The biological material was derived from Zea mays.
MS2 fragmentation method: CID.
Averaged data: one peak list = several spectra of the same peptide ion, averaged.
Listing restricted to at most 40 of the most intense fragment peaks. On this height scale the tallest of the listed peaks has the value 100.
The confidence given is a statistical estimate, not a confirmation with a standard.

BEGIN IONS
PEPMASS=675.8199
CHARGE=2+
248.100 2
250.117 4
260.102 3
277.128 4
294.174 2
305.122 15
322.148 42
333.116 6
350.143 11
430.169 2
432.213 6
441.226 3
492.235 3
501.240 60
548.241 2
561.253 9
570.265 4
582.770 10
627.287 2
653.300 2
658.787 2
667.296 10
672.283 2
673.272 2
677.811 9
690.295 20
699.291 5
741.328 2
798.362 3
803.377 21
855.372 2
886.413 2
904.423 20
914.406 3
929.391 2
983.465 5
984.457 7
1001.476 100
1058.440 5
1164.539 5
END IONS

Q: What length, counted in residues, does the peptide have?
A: Its length is 11 residues.

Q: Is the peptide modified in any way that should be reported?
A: No, nothing to report.

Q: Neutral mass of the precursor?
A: In daltons, 1349.625, from (m/z − 1.00728) × 2.

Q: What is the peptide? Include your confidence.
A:
1. WYPTIEEGNNK, 99%

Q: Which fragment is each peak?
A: 322.148 -> a2; 350.143 -> b2; 432.213 -> y4; 441.226 -> int. PTIE; 492.235 -> y9-H2O++; 501.240 -> y9++; 548.241 -> b4; 561.253 -> y5; 570.265 -> int. PTIEE; 582.770 -> y10++; 627.287 -> int. PTIEEG; 667.296 -> p-NH3++; 672.283 -> y6-H2O; 673.272 -> y6-NH3; 690.295 -> y6; 803.377 -> y7; 886.413 -> y8-H2O; 904.423 -> y8; 983.465 -> y9-H2O; 1001.476 -> y9; 1164.539 -> y10

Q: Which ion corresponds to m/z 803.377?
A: m/z: 803.377 | Ion: y7 | Description: the last 7 residues (IEEGNNK), charge 1+

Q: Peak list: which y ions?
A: y4, y5, y6, y7, y8, y9 and y10.

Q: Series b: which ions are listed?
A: b2 and b4.

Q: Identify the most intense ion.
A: The signal at m/z 1001.476 is annotated y9: the last 9 residues (PTIEEGNNK), charge 1+.